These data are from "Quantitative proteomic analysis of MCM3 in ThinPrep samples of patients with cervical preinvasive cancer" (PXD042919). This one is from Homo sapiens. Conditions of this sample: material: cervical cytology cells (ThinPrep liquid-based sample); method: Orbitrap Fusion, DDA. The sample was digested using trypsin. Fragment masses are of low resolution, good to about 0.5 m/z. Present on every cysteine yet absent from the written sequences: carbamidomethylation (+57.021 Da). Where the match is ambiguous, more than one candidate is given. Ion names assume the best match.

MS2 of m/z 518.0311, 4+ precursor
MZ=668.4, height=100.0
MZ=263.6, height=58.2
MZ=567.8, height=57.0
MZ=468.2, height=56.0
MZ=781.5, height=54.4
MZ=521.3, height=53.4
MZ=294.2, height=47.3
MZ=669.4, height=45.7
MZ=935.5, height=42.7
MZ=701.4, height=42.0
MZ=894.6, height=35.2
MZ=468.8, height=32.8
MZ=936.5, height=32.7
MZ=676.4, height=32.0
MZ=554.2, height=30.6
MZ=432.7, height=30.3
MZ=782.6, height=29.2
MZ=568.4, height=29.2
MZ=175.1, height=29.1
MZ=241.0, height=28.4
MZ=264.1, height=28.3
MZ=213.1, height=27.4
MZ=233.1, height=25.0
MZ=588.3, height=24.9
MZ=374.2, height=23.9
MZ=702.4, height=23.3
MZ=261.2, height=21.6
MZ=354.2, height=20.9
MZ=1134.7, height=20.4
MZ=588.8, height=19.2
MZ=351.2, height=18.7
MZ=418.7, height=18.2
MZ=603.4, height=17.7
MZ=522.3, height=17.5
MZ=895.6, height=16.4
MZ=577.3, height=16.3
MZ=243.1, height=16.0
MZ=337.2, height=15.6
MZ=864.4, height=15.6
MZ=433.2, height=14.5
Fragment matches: 175.1 (y1 +R), 374.2 (y3 +AK), 521.3 (y4 +F), 261.2 (y4++), 668.4 (y5 +F), 781.5 (y6 +L), 894.6 (y7 +L), 1134.7 (y9 +PE(me)), 567.8 (y9++), 603.4 (y10++ +A), 294.2 (b2 +RH), 554.2 (b4 +PY), 351.2 (b5++ +F), 864.4 (b6 +Y), 432.7 (b6++), 935.5 (b7 +A), 588.3 (b9++ +PE(me)), 468.2 (b7++ or b11+++), 701.4 (b5 or b11++), 522.3 (y4 isotope), 669.4 (y5 isotope), 782.6 (y6 isotope), 895.6 (y7 isotope), 936.5 (b7 isotope)
Match: RHPYFYAPE(me)LLFFAKR (0.90)
Modified residues: methylation on E9
Chemical formula: C103H145N25O21
Calculated monoisotopic mass: 2068.1047 Da
Error: -4.5 ppm
Share of listed intensity explained: 68%
Bond coverage: 11 of 15
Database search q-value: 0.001
Precursor neutral mass: 2068.095 Da
Order not fixed by the main ion series: R1-H2, P3-Y4, P8-E9, A14-K15